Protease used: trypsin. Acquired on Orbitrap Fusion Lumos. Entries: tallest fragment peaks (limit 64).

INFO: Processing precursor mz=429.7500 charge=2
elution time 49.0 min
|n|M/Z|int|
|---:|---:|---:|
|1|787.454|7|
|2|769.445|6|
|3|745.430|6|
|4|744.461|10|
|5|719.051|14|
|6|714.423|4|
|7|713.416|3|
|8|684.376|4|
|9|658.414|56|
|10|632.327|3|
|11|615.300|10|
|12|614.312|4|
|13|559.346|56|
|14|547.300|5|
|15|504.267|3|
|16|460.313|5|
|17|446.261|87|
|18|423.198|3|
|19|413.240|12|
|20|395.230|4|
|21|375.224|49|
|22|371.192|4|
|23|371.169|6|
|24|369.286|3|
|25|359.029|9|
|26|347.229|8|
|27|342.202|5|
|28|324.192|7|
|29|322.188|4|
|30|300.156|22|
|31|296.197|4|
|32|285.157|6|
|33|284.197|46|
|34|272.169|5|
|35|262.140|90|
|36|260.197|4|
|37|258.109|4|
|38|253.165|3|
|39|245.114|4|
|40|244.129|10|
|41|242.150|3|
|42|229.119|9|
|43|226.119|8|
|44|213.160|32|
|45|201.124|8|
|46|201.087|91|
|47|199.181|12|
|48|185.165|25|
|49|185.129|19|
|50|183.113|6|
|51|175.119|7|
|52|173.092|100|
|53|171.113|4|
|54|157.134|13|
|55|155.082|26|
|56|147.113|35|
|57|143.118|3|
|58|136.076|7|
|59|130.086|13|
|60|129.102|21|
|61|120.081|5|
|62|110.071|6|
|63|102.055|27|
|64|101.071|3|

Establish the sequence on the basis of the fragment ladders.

The precursor at m/z 429.7500 with charge 2+ has a neutral mass of 857.485 Da.

y-ion series, C-terminus onward, starting at 19.018 (water plus a proton):
y1 147.113: +128.095 = K
y2 262.140: +115.027 = D
y3 375.224: +113.084 = L/I
y4 446.261: +71.037 = A
y5 559.346: +113.085 = L/I
y6 658.414: +99.068 = V
y7 787.454: +129.040 = E
The gap from the last y ion to the whole peptide (MH+) is 71.04, which corresponds to A

b series, read from the N-terminus, starting from a proton (1.007):
b2 201.087: +200.080 = possibly A + E
b3 300.156: +99.069 = V
b4 413.240: +113.084 = L/I

The match is AEVIAIDK (calculated mass 857.486 Da). These steps cannot tell L from I.

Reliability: 99%
Peak annotations: 147.113 = y1 +K, 262.140 = y2 +D, 375.224 = y3 +I, 446.261 = y4 +A, 559.346 = y5 +I, 658.414 = y6 +V, 787.454 = y7 +E, 201.087 = b2 +AE, 300.156 = b3 +V, 413.240 = b4 +I, 129.102 = y1-H2O, 130.086 = y1-NH3, 244.129 = y2-H2O, 245.114 = y2-NH3, 769.445 = y7-H2O, 395.230 = b4-H2O, 173.092 = a2, 157.134 = internal IA-CO, 185.129 = internal IA, 185.165 = internal VI-CO, 201.124 = internal EV-CO, 213.160 = internal VI, 229.119 = internal EV, 284.197 = internal VIA, 324.192 = internal EVI-H2O, 342.202 = internal EVI, 102.055 = immonium E